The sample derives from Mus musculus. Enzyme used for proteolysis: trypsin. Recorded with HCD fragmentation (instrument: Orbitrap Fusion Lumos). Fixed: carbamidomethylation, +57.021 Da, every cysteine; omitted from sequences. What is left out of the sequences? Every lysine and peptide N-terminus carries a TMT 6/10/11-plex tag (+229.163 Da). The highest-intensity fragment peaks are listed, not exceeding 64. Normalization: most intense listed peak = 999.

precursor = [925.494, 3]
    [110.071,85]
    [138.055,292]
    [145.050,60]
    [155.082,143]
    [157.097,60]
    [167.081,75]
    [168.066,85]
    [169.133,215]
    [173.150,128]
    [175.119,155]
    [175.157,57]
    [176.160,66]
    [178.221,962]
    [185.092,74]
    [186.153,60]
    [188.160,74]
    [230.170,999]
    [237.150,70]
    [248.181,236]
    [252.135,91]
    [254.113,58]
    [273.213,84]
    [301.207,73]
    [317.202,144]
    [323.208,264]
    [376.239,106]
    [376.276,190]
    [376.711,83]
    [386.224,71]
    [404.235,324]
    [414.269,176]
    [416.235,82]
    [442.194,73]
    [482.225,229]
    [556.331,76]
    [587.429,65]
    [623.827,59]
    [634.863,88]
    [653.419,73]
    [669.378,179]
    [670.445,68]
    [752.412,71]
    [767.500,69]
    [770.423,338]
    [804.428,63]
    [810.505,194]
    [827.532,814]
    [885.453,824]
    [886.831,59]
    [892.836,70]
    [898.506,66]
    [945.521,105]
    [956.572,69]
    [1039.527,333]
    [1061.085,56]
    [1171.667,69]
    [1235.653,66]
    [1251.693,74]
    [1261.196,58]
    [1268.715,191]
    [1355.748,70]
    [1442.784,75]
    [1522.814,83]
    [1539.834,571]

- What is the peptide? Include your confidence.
  1) SSPPATDPGPVPSSPSQEPPTKR	near certain

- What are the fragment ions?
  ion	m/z
tag ion	230.17
b7	885.45
y5	827.53
y12	1539.83
b6	770.42
b9	1039.53
b2	404.24
int(PPATD)	482.23
y5-NH3	810.51
y9	1268.72
b5	669.38
y5++	414.27
y1	175.12
b1	317.20
int(PG)	155.08
a2	376.24
y16++	945.52
int(PGP)	252.14
y9++	634.86
y12-NH3	1522.81
y11	1442.78
int(SP-H2O)	167.08
int(SP)	185.09
y9-NH3	1251.69
int(PSQE)	442.19
int(PPTK)	653.42
b2-H2O	386.22
b6-H2O	752.41
y10	1355.75
y6	956.57
y8	1171.67
b11	1235.65
int(SP-CO)	157.10

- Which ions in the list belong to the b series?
  b1, b2, b5, b6, b7, b9 and b11.

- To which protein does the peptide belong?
  UBX domain-containing protein 1 (Ubxn1, Q922Y1), residues 187 to 209.

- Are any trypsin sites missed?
  1 (after K22).

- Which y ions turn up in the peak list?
  y1, y5, y6, y8, y9, y10, y11, y12 and y16.